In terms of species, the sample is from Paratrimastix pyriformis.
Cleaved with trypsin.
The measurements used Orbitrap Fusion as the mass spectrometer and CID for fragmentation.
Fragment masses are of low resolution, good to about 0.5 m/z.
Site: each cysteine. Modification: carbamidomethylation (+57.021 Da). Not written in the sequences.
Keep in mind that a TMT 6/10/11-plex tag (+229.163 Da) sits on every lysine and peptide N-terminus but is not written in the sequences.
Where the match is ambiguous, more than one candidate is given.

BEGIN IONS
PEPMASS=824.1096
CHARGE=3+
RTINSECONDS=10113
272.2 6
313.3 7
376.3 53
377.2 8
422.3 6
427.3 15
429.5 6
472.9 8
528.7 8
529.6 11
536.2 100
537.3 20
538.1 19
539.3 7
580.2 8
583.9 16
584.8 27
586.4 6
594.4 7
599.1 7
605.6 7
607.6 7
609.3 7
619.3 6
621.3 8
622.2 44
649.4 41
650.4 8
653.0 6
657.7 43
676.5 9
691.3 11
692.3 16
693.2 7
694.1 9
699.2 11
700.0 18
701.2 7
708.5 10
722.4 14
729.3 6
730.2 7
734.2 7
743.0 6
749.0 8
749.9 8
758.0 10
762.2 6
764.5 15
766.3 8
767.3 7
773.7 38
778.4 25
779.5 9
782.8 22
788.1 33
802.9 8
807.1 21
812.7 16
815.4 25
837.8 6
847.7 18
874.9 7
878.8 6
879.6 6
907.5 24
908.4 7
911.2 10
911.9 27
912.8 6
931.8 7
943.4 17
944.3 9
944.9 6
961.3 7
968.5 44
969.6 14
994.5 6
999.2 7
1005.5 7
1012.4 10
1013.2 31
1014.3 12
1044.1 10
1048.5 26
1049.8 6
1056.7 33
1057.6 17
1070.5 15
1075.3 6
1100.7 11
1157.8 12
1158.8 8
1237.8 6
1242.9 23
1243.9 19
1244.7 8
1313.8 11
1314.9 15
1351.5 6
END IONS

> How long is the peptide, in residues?
Number of residues: 17.

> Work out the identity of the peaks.
y1: 376.3
y1 iso1: 377.2
y2: 536.2
y2 iso1: 537.3
b9^2: 622.2
y3: 649.4
y3 iso1: 650.4
b10^2: 657.7
y10^2: 764.5
b12-18^2: 773.7
y4: 778.4
y4 iso1: 779.5
b12^2: 782.8
y5: 907.5
y5 iso1: 908.4
b15^2: 968.5
b8: 1056.7
b8 iso1: 1057.6
y6: 1070.5
b10: 1313.8

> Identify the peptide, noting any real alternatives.
#1 AVALDPFLWASYEELCK (prob. 99%)

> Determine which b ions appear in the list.
b8, b9, b10, b12 and b15.